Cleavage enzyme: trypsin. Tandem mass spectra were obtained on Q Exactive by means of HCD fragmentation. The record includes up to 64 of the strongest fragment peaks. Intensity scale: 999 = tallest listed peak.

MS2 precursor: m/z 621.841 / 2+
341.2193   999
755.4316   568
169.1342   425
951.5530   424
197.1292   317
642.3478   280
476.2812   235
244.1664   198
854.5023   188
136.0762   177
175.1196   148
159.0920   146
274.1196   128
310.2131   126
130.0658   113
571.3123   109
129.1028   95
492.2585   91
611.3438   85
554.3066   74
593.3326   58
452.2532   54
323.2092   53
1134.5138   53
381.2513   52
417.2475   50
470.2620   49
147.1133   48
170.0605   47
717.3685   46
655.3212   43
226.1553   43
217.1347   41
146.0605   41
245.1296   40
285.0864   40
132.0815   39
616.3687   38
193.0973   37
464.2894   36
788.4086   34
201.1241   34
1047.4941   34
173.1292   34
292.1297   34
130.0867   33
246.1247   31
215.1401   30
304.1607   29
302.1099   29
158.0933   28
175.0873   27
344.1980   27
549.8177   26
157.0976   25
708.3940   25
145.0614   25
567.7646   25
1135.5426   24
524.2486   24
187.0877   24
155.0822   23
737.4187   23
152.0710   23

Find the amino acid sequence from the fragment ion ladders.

The precursor is at m/z 621.841, its charge is 2+, and its neutral mass is 1241.667 Da.

From the C-terminus, the y series, with water plus one proton (19.018) as its origin:
y1 147.1133: +128.0955 = K
y2 244.1664: +97.0531 = P
y3 341.2193: +97.0529 = P
y4 470.2620: +129.0427 = E
y5 571.3123: +101.0503 = T
y6 642.3478: +71.0355 = A
y7 755.4316: +113.0838 = L/I
y8 854.5023: +99.0707 = V
y9 951.5530: +97.0507 = P
Remainder from the last y ion to MH+: 291.12 = a mass that would fit Q + Y

Take a proton (1.007) as the start and read the b series from the N-terminus:
b2 145.0614: +144.0541 = a mass that would fit G + S
b3 292.1297: +147.0683 = F

Sequence with mass gaps: [144.0541]FPVLATEPPK. L stands for leucine or isoleucine, which have the same mass.

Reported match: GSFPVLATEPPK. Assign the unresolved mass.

144.0541 Da is GS, whose residues add up to 144.053.
Whole peptide: calculated 1241.666 Da, measured 1241.667.

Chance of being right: 99%
Assigned peaks:
y1	147.11
y2	244.17
y3	341.22
y4	470.26
y5	571.31
y6	642.35
y7	755.43
y8	854.50
y9	951.55
y9^2+	476.28
y10^2+	549.82
y11^2+	593.33
b2	145.06
b3	292.13
y1-18	129.10
y1-17	130.09
y2-18	226.16
y3-18	323.21
y4-18	452.25
y7-18	737.42
b3-18	274.12
internal PV-28	169.13
internal PV	197.13
internal FP-28	217.13
internal FP	245.13
internal PVL	310.21
internal FPV	344.20
internal PVLA	381.25
internal PVLATE	611.34